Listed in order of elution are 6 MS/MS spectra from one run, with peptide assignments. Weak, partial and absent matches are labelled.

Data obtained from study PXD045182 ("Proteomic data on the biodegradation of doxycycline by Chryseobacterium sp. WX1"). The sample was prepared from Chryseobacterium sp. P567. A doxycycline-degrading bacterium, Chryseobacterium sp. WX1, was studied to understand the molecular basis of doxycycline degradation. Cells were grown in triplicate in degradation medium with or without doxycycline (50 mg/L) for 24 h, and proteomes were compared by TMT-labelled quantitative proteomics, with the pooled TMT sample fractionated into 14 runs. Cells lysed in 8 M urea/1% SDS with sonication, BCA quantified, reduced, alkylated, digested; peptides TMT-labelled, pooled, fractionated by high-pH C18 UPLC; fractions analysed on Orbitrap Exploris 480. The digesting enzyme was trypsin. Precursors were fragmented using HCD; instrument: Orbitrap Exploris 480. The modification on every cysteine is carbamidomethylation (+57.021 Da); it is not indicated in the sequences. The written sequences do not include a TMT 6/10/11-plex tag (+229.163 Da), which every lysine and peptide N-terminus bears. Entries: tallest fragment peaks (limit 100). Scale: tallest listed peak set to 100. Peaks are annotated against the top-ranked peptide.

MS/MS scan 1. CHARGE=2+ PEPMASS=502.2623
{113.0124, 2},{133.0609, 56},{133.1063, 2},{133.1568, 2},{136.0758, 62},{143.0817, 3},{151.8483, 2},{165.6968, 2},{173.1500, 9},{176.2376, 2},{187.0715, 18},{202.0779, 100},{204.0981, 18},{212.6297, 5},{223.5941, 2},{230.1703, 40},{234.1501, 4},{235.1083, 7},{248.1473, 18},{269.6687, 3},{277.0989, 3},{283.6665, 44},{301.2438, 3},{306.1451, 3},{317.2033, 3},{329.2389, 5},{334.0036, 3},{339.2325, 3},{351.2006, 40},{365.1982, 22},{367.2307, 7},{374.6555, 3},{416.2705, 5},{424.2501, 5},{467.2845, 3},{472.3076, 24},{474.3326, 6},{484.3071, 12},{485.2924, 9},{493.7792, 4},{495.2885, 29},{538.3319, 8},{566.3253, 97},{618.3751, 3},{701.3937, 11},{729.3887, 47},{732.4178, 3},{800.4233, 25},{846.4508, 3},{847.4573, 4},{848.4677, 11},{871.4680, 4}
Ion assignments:
133.06,y1
136.08,imm. Y
143.08,int(AA)
187.07,y2-17
204.10,y2
230.17,cleaved tag
235.11,int(AY)
283.67,b4^2+
306.15,int(AAY)
339.23,a1
365.20,b5^2+
367.23,b1
424.25,b2
495.29,b3
538.33,a4
566.33,b4
701.39,a5
729.39,b5
800.42,b6
871.47,b7
Putative peptide: HGAAYAAN
Posterior probability: 99%

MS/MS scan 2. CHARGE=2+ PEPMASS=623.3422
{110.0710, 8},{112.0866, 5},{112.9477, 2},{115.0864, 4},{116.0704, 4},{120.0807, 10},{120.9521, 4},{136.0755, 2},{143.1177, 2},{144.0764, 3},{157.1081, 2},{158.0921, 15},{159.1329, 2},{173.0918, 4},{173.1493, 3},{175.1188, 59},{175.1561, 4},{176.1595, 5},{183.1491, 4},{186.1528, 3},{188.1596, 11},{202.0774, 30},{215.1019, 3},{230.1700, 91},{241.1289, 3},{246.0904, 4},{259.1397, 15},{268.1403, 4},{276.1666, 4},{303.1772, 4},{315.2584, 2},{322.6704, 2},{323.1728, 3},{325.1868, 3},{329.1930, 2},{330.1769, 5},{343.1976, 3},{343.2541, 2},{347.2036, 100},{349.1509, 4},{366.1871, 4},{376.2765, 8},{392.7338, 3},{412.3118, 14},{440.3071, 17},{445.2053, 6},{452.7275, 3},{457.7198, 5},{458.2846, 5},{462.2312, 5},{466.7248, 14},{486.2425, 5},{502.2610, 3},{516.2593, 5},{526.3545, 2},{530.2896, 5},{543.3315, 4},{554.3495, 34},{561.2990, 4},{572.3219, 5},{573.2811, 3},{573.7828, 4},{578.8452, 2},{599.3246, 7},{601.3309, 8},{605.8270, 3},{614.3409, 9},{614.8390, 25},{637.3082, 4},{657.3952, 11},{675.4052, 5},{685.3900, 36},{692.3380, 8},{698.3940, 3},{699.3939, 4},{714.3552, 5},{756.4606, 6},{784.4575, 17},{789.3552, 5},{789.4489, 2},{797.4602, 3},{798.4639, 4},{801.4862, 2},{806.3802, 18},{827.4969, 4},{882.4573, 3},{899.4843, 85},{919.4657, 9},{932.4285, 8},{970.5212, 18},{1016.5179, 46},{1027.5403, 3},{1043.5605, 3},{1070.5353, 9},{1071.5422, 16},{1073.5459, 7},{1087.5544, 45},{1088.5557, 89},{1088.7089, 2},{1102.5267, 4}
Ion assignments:
112.09,imm. R-17
157.11,y1-18
158.09,y1-17
173.09,int(AT)
175.12,y1
215.10,int(VD)
230.17,cleaved tag
246.09,int(NM)
259.14,y2-17
276.17,y2
329.19,y3-18
330.18,y3-17
347.20,y3
412.31,a2
440.31,b2
445.21,y4-17
462.23,y4
526.35,a3
554.35,b3
561.30,y5
614.34,prec-18^2+
657.40,a4
685.39,b4
692.34,y6
756.46,a5
784.46,b5
789.36,y7-17
806.38,y7
882.46,b6-17
899.48,b6
919.47,y8
970.52,b7
Putative peptide: PINMVDATR
Posterior probability: 99%

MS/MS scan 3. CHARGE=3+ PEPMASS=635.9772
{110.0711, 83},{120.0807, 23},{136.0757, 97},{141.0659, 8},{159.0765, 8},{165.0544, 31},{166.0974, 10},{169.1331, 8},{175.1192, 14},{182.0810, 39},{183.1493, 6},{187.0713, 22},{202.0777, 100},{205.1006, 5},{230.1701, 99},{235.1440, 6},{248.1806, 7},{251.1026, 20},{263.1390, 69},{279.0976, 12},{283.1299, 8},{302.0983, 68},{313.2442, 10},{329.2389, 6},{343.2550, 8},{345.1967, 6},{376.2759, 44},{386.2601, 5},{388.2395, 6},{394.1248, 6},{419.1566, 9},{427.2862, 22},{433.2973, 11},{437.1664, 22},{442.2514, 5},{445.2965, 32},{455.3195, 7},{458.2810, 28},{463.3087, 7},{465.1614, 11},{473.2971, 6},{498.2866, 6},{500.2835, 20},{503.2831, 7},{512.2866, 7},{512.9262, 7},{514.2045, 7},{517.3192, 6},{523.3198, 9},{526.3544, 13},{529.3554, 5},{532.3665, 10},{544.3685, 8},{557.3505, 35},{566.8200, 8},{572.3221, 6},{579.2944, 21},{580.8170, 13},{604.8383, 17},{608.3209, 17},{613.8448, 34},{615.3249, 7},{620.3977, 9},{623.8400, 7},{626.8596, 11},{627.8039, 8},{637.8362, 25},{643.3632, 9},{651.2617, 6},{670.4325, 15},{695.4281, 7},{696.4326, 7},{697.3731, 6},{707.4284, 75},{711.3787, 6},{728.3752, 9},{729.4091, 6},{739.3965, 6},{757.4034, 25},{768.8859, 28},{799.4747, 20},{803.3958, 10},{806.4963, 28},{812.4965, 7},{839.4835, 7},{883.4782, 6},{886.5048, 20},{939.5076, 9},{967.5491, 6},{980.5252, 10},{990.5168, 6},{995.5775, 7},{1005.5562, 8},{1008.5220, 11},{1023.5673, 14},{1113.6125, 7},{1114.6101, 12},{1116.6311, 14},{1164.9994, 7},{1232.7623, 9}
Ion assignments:
110.07,imm. H
120.08,imm. F
136.08,imm. Y
182.08,y1
230.17,cleaved tag
283.13,y2
329.24,b1
458.28,b2
503.28,b7-18^2+
512.29,b7^2+
514.20,int(HNFD)
529.36,a3
557.35,b3
580.82,b8^2+
637.84,b9^2+
670.43,b4
711.38,b10^2+
768.89,b11^2+
799.47,b5
803.40,b12-18^2+
886.50,b6
995.58,a7
1005.56,b7-18
1023.57,b7
Putative peptide: VEVIESHHNFDSTY
Posterior probability: 99%

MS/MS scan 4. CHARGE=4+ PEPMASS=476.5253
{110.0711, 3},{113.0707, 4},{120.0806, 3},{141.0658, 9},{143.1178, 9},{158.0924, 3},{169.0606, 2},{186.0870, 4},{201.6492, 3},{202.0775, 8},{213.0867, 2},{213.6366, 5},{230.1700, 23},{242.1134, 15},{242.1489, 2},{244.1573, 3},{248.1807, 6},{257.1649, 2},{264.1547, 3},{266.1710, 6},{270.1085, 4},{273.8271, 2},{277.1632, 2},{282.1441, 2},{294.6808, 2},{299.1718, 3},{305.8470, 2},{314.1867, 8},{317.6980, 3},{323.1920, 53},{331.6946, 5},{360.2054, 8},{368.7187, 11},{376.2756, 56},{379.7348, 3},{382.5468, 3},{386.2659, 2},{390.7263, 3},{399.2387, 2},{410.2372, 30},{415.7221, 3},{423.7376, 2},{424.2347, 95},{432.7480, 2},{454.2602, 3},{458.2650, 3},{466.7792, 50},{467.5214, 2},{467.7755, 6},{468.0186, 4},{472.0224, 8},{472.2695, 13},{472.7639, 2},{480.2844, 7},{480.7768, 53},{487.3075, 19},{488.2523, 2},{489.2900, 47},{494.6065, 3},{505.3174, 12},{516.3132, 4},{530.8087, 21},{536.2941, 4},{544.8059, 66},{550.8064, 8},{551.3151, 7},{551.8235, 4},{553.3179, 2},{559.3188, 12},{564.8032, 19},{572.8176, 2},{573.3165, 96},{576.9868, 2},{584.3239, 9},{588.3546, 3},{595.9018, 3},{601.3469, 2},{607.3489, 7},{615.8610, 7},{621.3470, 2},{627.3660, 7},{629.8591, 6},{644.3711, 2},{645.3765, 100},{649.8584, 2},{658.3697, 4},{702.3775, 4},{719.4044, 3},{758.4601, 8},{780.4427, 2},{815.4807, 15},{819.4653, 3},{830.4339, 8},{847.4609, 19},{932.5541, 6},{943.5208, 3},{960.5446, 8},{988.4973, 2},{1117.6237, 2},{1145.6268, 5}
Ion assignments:
113.07,int(GT[Dehydrated]-28)
120.08,imm. F
141.07,int(GT[Dehydrated])
158.09,int(GQ-28)
186.09,int(GQ)
213.09,int(T[Dehydrated]E)
230.17,cleaved tag
242.15,int(QL)
244.16,y2-18^2+
270.11,int(GT[Dehydrated]E)
294.68,y3^2+
299.17,int(GQL)
314.19,y4-18^2+
323.19,y4^2+
331.69,b3^2+
360.21,b4^2+
376.28,y1
379.73,y5^2+
399.24,y6-18^2+
415.72,b5-17^2+
424.23,b5^2+
472.02,prec-18^4+
472.27,y7^2+
480.78,b6^2+
487.31,y2-18
505.32,y2
516.31,b2-17
536.29,b7-17^2+
544.81,b7^2+
564.80,b8-17^2+
573.32,b8^2+
588.35,y3
627.37,y4-18
629.86,b9^2+
644.37,b3-18
645.38,y4
649.86,b10-17^2+
658.37,b10^2+
702.38,b4-17
719.40,b4
758.46,y5
815.48,y6
819.47,a5
830.43,b5-17
847.46,b5
932.55,a6
943.52,b6-17
960.54,b6
1117.62,a8
1145.63,b8
Putative peptide: RFEGQLQGLGT[Dehydrated]EK
Posterior probability: 75%
Alternative assignments: RFEGQLQGLGTE[Dehydrated]K, 10%

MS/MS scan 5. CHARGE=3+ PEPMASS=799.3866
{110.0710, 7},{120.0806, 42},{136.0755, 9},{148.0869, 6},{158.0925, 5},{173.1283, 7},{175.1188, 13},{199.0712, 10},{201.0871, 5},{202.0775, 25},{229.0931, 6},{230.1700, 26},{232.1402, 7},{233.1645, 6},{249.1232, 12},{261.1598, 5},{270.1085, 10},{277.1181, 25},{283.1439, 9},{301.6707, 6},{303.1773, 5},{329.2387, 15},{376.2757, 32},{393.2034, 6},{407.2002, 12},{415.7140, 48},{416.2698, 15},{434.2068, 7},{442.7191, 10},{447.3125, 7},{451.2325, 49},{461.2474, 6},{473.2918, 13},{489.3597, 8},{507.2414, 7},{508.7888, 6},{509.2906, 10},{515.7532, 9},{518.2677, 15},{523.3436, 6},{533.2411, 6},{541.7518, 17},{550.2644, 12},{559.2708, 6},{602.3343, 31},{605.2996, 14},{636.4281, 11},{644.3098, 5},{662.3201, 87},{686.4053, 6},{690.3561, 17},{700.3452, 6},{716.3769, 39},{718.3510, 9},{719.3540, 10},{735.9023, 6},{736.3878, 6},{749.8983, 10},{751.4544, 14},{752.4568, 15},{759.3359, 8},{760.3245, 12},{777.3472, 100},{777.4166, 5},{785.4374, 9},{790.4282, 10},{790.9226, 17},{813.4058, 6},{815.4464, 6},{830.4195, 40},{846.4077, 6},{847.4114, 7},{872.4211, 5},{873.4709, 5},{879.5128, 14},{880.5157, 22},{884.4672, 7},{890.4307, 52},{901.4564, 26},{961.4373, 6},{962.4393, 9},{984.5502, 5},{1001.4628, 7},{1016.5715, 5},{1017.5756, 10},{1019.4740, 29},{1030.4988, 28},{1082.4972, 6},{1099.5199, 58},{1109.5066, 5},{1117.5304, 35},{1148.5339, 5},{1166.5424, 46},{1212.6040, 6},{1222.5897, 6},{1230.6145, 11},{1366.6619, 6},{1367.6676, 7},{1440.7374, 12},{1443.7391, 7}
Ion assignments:
120.08,imm. F
158.09,y1-17
175.12,y1
201.09,int(AE)
229.09,int(NN)
230.17,cleaved tag
232.14,y2
233.16,int(IF-28)
249.12,int(FE-28)
261.16,int(IF)
277.12,int(FE)
303.18,y3
329.24,b1
416.27,b2
461.25,y5
473.29,b3
518.27,y6
602.33,b4
605.30,y7
644.31,y8-18
662.32,y8
716.38,b5
759.34,y9-18
760.32,y9-17
777.35,y9
830.42,b6
872.42,y10-18
890.43,y10
901.46,b7
962.44,y19^2+
1001.46,y11-18
1019.47,y11
1030.50,b8
1099.52,b9-18
1117.53,b9
1148.53,y12-18
1166.54,y12
1212.60,b10-18
1230.61,b10
1366.66,y14
1367.67,y14 13C
Putative peptide: VSGENNAESIFEIN[Deamidated]GSGGTAGR
Posterior probability: 99%

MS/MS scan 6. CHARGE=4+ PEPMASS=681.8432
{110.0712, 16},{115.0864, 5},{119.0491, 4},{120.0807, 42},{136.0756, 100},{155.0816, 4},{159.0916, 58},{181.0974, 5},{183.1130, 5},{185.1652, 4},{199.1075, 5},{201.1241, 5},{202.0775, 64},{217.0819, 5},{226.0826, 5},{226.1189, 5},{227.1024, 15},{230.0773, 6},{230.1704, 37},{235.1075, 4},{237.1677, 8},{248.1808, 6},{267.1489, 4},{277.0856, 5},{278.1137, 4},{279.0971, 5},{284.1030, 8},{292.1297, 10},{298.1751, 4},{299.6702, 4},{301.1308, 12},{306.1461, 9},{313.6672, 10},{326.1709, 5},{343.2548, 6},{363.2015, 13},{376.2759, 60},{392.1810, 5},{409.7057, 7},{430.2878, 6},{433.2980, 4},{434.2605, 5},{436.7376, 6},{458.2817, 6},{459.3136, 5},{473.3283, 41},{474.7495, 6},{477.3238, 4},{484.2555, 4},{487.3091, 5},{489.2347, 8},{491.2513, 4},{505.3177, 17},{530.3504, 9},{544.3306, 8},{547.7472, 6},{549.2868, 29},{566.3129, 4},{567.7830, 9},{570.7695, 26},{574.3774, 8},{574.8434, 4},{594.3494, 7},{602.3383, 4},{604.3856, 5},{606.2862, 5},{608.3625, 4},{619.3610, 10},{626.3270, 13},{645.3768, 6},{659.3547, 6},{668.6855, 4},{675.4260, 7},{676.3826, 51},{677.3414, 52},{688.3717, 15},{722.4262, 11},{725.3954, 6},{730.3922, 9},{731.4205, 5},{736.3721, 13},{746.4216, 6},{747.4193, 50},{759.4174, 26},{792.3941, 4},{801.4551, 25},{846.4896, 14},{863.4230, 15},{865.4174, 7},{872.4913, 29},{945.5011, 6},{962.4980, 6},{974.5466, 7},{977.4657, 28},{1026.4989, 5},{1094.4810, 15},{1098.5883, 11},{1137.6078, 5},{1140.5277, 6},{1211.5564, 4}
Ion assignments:
120.08,imm. F
136.08,imm. Y
159.09,imm. W
230.17,cleaved tag
235.11,int(YA)
278.11,int(NY)
292.13,int(YQ)
301.13,int(WN)
306.15,int(YAA)
376.28,y1
434.26,b2
487.31,y2-18
505.32,y2
549.29,b3
602.34,y3-17
619.36,y3
659.35,y4-17
676.38,y4
677.34,b4
730.39,y5-17
747.42,y5
846.49,y6
863.42,b5
974.55,y7
977.47,b6
1137.61,y8
1140.53,b7
1211.56,b8
Putative peptide: FGN[Deamidated]QWNYAATGFYQVAGNEK
Posterior probability: 98%